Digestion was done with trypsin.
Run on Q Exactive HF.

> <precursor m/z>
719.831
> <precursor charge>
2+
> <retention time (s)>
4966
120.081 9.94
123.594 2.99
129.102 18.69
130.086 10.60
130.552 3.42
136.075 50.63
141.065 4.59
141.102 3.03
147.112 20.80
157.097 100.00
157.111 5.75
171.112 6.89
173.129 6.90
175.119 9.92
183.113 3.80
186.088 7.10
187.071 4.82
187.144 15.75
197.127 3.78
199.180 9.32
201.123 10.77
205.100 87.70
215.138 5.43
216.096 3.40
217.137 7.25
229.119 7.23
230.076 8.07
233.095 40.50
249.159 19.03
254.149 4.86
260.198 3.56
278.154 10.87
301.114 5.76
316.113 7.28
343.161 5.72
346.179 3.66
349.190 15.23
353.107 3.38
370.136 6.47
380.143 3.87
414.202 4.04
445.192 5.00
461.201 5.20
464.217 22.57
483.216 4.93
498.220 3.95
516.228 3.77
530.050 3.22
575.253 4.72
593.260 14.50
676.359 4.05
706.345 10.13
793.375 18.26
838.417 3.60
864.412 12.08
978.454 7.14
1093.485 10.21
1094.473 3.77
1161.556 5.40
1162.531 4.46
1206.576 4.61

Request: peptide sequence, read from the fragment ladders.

Precursor: m/z 719.831; charge: 2+; neutral mass: 1437.647 Da.

y series, read from the C-terminus, beginning at water plus a proton (19.018):
y1 147.112: +128.094 = K
y2 278.154: +131.042 = M
y3 349.190: +71.036 = A
y4 464.217: +115.027 = D
y5 593.260: +129.043 = E
y6 706.345: +113.085 = L/I
y7 793.375: +87.030 = S
y8 864.412: +71.037 = A
y9 978.454: +114.042 = N
y10 1093.485: +115.031 = D
y11 1206.576: +113.091 = L/I
How far from the last y ion to MH+? 232.08 = tentatively M + T, order unknown

Series: b; read from: N-terminus; start: a proton (1.007):
b2 233.095: +232.088 = tentatively M + T, order unknown
b3 346.179: +113.084 = L/I
b4 461.201: +115.022 = D
b5 575.253: +114.052 = N

These singly charged ions give only part of the sequence: [232.088 Da]LDNASLEDAMK. Mass does not tell L from I, so L stands for either.

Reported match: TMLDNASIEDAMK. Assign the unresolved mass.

Gap 232.088 -> TM (232.088)
The whole peptide comes to 1437.648 Da, against 1437.647 measured.

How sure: firm
Matched peaks: y1-H2O at 129.10 | y1-NH3 at 130.09 | y1 at 147.11 | int SI-CO at 173.13 | int SI-H2O at 183.11 | int NA at 186.09 | int DA at 187.07 | int SI at 201.12 | a2 at 205.10 | int LD at 229.12 | int DN at 230.08 | b2 at 233.10 | y2 at 278.15 | int DNA at 301.11 | int EDA at 316.11 | int LDN at 343.16 | b3 at 346.18 | y3 at 349.19 | int SIED at 445.19 | b4 at 461.20 | y4 at 464.22 | b5 at 575.25 | y5 at 593.26 | y6 at 706.35 | y7 at 793.38 | y8 at 864.41 | y9 at 978.45 | y10 at 1093.49 | y11 at 1206.58